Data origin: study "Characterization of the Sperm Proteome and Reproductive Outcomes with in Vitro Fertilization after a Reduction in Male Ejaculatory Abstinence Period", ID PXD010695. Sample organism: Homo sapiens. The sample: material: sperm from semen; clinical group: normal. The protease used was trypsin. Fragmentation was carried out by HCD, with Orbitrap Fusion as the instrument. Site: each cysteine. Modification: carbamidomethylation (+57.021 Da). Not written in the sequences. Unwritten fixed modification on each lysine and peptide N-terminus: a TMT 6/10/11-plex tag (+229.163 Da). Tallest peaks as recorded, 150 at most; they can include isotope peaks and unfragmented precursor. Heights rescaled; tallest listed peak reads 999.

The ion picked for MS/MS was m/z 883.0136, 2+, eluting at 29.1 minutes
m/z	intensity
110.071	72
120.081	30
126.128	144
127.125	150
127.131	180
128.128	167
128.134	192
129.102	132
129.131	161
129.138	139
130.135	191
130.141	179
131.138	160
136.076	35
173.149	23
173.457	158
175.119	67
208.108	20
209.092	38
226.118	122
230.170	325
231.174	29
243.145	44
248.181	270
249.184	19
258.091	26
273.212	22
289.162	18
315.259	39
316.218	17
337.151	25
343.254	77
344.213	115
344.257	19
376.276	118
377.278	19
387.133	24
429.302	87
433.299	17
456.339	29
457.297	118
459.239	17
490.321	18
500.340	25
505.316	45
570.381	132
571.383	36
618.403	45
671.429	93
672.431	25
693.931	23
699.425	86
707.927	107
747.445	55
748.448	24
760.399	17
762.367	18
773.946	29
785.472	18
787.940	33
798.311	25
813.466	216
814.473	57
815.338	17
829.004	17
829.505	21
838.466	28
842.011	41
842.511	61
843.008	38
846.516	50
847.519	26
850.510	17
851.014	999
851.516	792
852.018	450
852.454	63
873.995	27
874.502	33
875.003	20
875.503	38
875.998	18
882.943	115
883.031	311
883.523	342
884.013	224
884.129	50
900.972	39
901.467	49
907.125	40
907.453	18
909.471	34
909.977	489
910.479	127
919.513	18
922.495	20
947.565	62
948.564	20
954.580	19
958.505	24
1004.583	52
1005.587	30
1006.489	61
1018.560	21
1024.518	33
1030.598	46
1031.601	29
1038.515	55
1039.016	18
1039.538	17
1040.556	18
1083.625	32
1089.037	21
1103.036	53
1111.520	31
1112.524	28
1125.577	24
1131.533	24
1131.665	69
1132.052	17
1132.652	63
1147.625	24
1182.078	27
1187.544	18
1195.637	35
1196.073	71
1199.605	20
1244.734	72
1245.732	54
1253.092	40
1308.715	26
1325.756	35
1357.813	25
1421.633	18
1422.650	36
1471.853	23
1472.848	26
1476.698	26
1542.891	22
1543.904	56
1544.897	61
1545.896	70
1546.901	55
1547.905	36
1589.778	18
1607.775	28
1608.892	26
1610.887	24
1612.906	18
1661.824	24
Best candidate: NILTM[+15.9949]TVELEK
Match confidence: almost certain, 99%
Close rivals: nothing close
Theoretical neutral mass: 1764.0109 Da
Precursor error: +1.0 ppm
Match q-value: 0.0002
From protein: Leucine-rich repeat-containing protein 37B (LRRC37B, Q96QE4)
Location: 697-707
Protein's organism: Homo sapiens
Observed mass: 1764.013 Da
Peak annotations: [(376.276, "y1 +K"), (505.316, "y2 +E"), (618.403, "y3 +L"), (747.445, "y4 +E"), (846.516, "y5 +V"), (947.565, "y6 +T"), (1195.637, "y8 +TM[+15.9949]"), (1308.715, "y9 +L"), (344.213, "b1 +N"), (457.297, "b2 +I"), (570.381, "b3 +L"), (671.429, "b4 +T"), (919.513, "b6 +M[+15.9949]T"), (1147.625, "b8 +VE"), (1030.598, "y7-CH4SO"), (1244.734, "y9-CH4SO"), (1357.813, "y10-CH4SO"), (954.580, "b7-CH4SO"), (1083.625, "b8-CH4SO"), (1325.756, "b10-CH4SO"), (316.218, "a1"), (429.302, "a2"), (851.014, "precursor-CH4SO^2+"), (873.995, "precursor-H2O^2+"), (874.502, "precursor-NH3^2+"), (230.170, "cleaved tag"), (126.128, "tag reporter"), (127.125, "tag reporter"), (127.131, "tag reporter"), (128.128, "tag reporter"), (128.134, "tag reporter"), (129.131, "tag reporter"), (129.138, "tag reporter"), (130.135, "tag reporter"), (130.141, "tag reporter"), (131.138, "tag reporter"), (231.174, "cleaved tag isotope"), (377.278, "y1 isotope"), (571.383, "b3 isotope"), (672.431, "b4 isotope"), (748.448, "y4 isotope"), (847.519, "y5 isotope"), (851.516, "precursor-CH4SO^2+ isotope"), (852.018, "precursor-CH4SO^2+ 2nd isotope"), (875.003, "precursor-NH3^2+ isotope"), (875.503, "precursor-NH3^2+ 2nd isotope"), (875.998, "precursor-NH3^2+ 3rd isotope"), (948.564, "y6 isotope"), (1031.601, "y7-CH4SO isotope"), (1245.732, "y9-CH4SO isotope")]